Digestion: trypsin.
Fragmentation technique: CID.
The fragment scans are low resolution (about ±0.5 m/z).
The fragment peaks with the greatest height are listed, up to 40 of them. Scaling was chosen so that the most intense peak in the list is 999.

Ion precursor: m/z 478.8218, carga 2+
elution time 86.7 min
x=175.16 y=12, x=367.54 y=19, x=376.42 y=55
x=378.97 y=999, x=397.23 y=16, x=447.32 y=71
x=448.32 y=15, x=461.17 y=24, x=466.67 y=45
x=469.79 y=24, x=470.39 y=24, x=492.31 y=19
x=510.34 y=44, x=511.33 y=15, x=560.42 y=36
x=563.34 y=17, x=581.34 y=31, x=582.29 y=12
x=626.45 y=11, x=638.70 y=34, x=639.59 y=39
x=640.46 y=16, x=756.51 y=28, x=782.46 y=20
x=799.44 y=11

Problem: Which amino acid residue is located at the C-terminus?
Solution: The residue is lysine (K).

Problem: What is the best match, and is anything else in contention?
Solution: SIPVLAK(tmt) (95%)

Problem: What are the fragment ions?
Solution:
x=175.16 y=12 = ?, x=367.54 y=19 = ?, x=376.42 y=55 = y1
x=378.97 y=999 = y5 2+, x=397.23 y=16 = b4, x=447.32 y=71 = y2
x=448.32 y=15 = y2 isotope, x=461.17 y=24 = ?, x=466.67 y=45 = ?
x=469.79 y=24 = prec-H2O 2+, x=470.39 y=24 = ?, x=492.31 y=19 = b5-H2O
x=510.34 y=44 = b5, x=511.33 y=15 = b5 isotope, x=560.42 y=36 = y3
x=563.34 y=17 = b6-H2O, x=581.34 y=31 = b6, x=582.29 y=12 = b6 isotope
x=626.45 y=11 = ?, x=638.70 y=34 = ?, x=639.59 y=39 = ?
x=640.46 y=16 = ?, x=756.51 y=28 = y5, x=782.46 y=20 = ?
x=799.44 y=11 = ?